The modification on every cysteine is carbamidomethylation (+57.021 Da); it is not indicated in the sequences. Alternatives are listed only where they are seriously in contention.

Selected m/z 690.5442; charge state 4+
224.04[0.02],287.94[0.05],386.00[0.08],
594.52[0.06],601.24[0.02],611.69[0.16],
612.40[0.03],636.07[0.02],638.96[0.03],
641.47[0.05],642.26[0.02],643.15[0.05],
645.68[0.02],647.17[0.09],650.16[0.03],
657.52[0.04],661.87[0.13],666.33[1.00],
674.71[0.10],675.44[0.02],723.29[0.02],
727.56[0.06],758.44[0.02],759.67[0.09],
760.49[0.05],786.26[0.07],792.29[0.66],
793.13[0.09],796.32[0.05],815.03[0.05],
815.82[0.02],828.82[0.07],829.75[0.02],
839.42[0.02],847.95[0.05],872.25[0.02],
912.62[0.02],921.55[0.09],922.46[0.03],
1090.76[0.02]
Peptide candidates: {"M[Oxidation]AS[Phospho]PPPSGPPSAAHTPFHQS[Phospho]PVEEK": "80%", "M[Oxidation]AS[Phospho]PPPSGPPSAAHT[Phospho]PFHQSPVEEK": "10%"}
From protein: Microtubule-associated protein 1A (Map1a, Q9QYR6); Protein positions: 989-1013; Taxon: Mus musculus; Observed mass: 2758.148 Da
Fragment annotation (best match): 386.00 [b3] | 647.17 [y17^3] | 666.33 [prec-98^4] | 723.29 [b8-98] | 759.67 [y22-98^3 or y21^3] | 792.29 [y22^3] | 815.03 [b17-98^2] | 847.95 [y23^3] | 921.55 [y16^2]

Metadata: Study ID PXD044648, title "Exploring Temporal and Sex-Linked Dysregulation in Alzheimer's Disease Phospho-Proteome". The sample derives from Mus musculus. Recorded for this sample: material: hippocampus; time: 9 months of age; extract: TiO2-enriched phosphopeptides. Digested with trypsin. Which instrument and fragmentation? LTQ Orbitrap Elite and CID. Fragment masses are of low resolution, good to about 0.5 m/z.